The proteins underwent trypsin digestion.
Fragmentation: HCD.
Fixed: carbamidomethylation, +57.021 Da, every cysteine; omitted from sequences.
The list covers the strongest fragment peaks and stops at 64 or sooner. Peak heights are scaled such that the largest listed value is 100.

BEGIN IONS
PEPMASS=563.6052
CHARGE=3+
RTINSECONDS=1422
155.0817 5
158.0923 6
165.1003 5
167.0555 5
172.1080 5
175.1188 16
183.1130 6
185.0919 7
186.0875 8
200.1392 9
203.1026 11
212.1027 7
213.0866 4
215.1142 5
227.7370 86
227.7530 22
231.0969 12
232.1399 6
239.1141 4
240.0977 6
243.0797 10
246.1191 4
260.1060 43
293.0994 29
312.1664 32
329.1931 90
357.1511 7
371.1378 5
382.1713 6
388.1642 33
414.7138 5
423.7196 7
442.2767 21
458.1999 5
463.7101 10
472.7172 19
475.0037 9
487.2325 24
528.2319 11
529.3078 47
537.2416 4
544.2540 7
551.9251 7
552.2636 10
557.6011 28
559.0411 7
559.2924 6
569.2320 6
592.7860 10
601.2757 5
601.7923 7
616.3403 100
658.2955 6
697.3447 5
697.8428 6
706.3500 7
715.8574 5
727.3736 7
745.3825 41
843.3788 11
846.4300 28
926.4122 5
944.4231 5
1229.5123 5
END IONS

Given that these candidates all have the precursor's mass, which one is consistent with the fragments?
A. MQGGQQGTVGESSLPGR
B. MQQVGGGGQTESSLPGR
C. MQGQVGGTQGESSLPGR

MQQVGGGGQTESSLPGR, candidate B. Series b and y, matched ions: 10 for A, 19 for B and 13 for C.

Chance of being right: 0.99
Peak identities: 175.1188 y1, 232.1399 y2, 329.1931 y3, 165.1003 y3^2, 442.2767 y4, 529.3078 y5, 616.3403 y6, 745.3825 y7, 846.4300 y8, 423.7196 y8^2, 601.7923 y13^2, 260.1060 b2, 388.1642 b3, 487.2325 b4, 544.2540 b5, 601.2757 b6, 658.2955 b7, 843.3788 b9, 944.4231 b10, 158.0923 y1-NH3, 215.1142 y2-NH3, 312.1664 y3-NH3, 727.3736 y7-H2O, 414.7138 y8-H2O^2, 592.7860 y13-H2O^2, 706.3500 y15-H2O^2, 243.0797 b2-NH3, 371.1378 b3-NH3, 926.4122 b10-H2O, 1229.5123 b13-H2O, 557.6011 precursor-H2O^3, 155.0817 int. PG, 186.0875 int. GQ, 203.1026 int. TE-CO, 213.0866 int. TE-H2O, 231.0969 int. TE